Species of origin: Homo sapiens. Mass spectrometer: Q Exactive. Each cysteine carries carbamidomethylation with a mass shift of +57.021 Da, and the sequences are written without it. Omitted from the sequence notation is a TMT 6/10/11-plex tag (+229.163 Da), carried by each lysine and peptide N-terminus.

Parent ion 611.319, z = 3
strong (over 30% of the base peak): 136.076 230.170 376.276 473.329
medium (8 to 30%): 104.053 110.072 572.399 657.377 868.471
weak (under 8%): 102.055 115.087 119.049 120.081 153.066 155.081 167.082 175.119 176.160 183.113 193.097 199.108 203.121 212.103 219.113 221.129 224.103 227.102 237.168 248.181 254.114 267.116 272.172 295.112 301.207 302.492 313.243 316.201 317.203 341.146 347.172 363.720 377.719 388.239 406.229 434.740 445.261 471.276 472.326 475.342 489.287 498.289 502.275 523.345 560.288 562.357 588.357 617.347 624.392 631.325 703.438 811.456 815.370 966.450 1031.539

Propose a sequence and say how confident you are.
ASTVS(ph)PGGYMVPK
Confidence: 99%
Alternatives: none

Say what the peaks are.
{"imm M": 104.05, "imm Y": 136.08, "internal-PG": 155.08, "internal-PGG": 212.10, "tag ion": 230.17, "y2(2+)": 237.17, "internal-YM-CO": 267.12, "internal-YM": 295.11, "b1": 301.21, "y1": 376.28, "b2": 388.24, "b3-H2O": 471.28, "y2": 473.33, "b3": 489.29, "y3": 572.40, "b4": 588.36, "b5-H3PO4": 657.38, "y4": 703.44, "b7-H3PO4": 811.46, "b8-H3PO4": 868.47, "b8": 966.45, "b9-H3PO4": 1031.54}

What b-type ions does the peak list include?
b1, b2, b3, b4 and b8.

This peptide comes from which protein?
Transcription factor Gibbin (AHDC1, Q5TGY3), residues 1060 to 1072.